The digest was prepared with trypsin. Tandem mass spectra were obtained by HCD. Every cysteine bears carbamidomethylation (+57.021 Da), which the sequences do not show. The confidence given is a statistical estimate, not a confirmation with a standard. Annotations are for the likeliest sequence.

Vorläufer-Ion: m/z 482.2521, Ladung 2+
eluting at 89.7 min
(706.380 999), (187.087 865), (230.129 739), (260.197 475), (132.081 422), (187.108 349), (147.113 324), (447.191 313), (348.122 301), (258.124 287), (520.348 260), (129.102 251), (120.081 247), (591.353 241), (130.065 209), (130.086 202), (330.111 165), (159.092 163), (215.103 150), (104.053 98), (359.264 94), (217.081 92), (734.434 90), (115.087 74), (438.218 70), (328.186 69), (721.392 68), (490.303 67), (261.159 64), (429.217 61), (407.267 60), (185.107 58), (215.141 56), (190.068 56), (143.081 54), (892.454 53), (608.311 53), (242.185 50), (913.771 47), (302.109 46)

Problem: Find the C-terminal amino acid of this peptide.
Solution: Lysine (K).

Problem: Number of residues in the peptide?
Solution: 8 residues in total.

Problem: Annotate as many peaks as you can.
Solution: 147.11 is y1 +K; 260.20 is y2 +L; 359.26 is y3 +V; 490.30 is y4 +M; 591.35 is y5 +T; 706.38 is y6 +N(+0.98); 892.45 is y7 +W; 258.12 is b2 +AW; 129.10 is y1-H2O; 130.09 is y1-NH3; 242.19 is y2-H2O; 438.22 is y7-NH3²⁺; 230.13 is a2; 217.08 is internal-N(+0.98)T; 330.11 is internal-N(+0.98)TM-H2O; 348.12 is internal-N(+0.98)TM; 447.19 is internal-N(+0.98)TMV; 104.05 is Imm-M; 159.09 is Imm-W

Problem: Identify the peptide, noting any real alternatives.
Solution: AWN(+0.98)TMVLK
How sure: 99%
Other candidates: -

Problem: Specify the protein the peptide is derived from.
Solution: Glycogen phosphorylase, liver form (PYGL, P06737), residues 797 to 804.

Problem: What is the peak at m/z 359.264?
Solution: The peak at m/z 359.264 is y3: the last 3 residues (VLK), charge 1+.